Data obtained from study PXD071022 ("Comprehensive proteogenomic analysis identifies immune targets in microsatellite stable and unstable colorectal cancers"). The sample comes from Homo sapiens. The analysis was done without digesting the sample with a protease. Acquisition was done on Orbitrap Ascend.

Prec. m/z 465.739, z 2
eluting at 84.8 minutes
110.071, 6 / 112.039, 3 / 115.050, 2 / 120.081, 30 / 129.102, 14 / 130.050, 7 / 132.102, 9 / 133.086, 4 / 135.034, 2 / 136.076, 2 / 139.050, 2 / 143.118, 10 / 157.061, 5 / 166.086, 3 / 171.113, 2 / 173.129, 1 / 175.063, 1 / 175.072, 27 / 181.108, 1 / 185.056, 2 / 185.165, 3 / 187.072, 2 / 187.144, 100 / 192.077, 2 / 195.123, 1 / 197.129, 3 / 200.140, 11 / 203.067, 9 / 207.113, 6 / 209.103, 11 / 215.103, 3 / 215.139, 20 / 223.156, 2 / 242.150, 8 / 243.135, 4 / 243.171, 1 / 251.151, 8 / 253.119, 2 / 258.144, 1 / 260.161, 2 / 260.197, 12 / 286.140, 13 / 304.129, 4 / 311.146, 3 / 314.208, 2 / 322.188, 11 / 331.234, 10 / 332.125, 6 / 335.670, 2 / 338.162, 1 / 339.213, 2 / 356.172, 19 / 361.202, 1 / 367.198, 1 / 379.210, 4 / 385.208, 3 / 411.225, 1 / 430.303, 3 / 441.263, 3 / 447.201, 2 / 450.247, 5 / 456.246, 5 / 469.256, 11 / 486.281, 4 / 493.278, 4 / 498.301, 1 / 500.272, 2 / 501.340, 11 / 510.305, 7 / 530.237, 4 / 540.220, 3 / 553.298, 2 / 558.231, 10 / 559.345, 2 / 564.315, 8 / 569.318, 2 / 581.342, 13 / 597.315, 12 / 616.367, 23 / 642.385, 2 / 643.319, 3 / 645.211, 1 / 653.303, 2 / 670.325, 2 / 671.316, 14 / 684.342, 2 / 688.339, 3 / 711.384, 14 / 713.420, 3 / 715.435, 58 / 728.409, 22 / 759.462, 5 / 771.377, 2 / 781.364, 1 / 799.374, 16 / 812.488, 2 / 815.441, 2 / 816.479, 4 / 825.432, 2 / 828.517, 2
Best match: DSFAHLQL 99%
Mods: none
Formula: C42H63N11O13
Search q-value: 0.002
Species: Homo sapiens
Precursor neutral mass: 929.463 Da
Order not fixed by the main ion series: none
Matched peaks:
  132.102 y1 +L
  260.161 y2 +Q
  510.305 y4 +HL
  581.342 y5 +A
  728.409 y6 +F
  815.441 y7 +S
  203.067 b2 +DS
  558.231 b5 +FAH
  671.316 b6 +L
  799.374 b7 +Q
  242.150 y2-18
  243.135 y2-17
  493.278 y4-17
  564.315 y5-17
  711.384 y6-17
  185.056 b2-18
  332.125 b3-18
  540.220 b5-18
  653.303 b6-18
  781.364 b7-18
  175.072 a2
  530.237 a5
  643.319 a6
  771.377 a7
  322.188 int AHL
  356.172 int FAH
  379.210 int HLQ
  450.247 int AHLQ
  469.256 int FAHL
  110.071 Imm-H
  120.081 Imm-F
Another precursor seems to contribute: TLVDAVAKL, 2+, precursor 465.29. Ions: b2 215.139, y2 260.197, b3 314.208, y3 331.234, y4 430.303, b5 500.272, y5 501.340, y6 616.367, y7 715.435, y8 828.517